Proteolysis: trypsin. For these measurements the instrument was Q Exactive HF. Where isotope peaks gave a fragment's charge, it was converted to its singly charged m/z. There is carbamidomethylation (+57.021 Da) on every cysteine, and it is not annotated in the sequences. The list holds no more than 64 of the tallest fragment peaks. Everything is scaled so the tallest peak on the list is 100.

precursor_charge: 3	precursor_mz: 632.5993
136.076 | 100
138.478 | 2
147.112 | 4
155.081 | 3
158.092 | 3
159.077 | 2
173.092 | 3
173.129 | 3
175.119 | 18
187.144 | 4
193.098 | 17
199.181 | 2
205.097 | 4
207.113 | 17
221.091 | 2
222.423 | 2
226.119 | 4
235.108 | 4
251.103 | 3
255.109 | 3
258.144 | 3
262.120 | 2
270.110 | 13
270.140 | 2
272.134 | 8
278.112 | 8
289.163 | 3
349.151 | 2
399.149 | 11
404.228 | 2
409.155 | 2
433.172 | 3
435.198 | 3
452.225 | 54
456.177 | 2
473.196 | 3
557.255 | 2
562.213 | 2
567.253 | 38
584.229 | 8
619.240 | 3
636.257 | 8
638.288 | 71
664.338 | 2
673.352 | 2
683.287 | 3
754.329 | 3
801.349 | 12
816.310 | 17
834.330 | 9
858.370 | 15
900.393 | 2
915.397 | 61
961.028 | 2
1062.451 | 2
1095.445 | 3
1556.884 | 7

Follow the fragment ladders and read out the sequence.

The precursor at m/z 632.5993 with charge 3+ has a neutral mass of 1894.776 Da.

Series: y; read from: C-terminus; start: water plus a proton (19.018):
y1 175.119: +156.101 = R
y2 289.163: +114.044 = N
y3 452.225: +163.062 = Y
y4 567.253: +115.028 = D
y5 638.288: +71.035 = A
y6 801.349: +163.061 = Y
y7 858.370: +57.021 = G
y8 915.397: +57.027 = G
y9 1062.451: +147.054 = F
The whole peptide (MH+) lies 833.33 above the last y ion, matching residues not identified by this step

b series, N-terminal end first, starting from the mass of a proton (1.007):
b? 433.172: +432.165 = residues not identified by this step
b? 562.213: +129.041 = E
b? 619.240: +57.027 = G
b? 834.330: +215.090 = maybe N + T, or Q + S; order not shown
b? 1095.445: +261.115 = maybe F + N; order not shown

Together the steps give <gap 432.165>EG<gap 215.090>FGGYADYNR, with each open stretch written as its mass.

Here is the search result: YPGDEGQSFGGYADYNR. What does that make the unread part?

432.165 Da is YPGD, whose residues add up to 432.164.
215.090 Da is QS, whose residues add up to 215.091.
Total: 1894.776 Da calculated, 1894.776 Da from the precursor.

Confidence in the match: near certain, 99%
Fragment matches:
* 175.119 = y1
* 289.163 = y2
* 452.225 = y3
* 567.253 = y4
* 638.288 = y5
* 801.349 = y6
* 858.370 = y7
* 915.397 = y8
* 1062.451 = y9
* 433.172 = b4
* 562.213 = b5
* 619.240 = b6
* 834.330 = b8
* 1095.445 = b11
* 158.092 = y1-NH3
* 272.134 = y2-NH3
* 435.198 = y3-NH3
* 816.310 = b8-H2O
* 155.081 = int PG
* 193.098 = int GY-CO
* 205.097 = int FG
* 207.113 = int SF-CO
* 221.091 = int GY
* 235.108 = int SF
* 262.120 = int FGG
* 270.110 = int PGD
* 278.112 = int YN
* 349.151 = int SFGG
* 399.149 = int PGDE
* 584.229 = int PGDEGQ
* 136.076 = Y immonium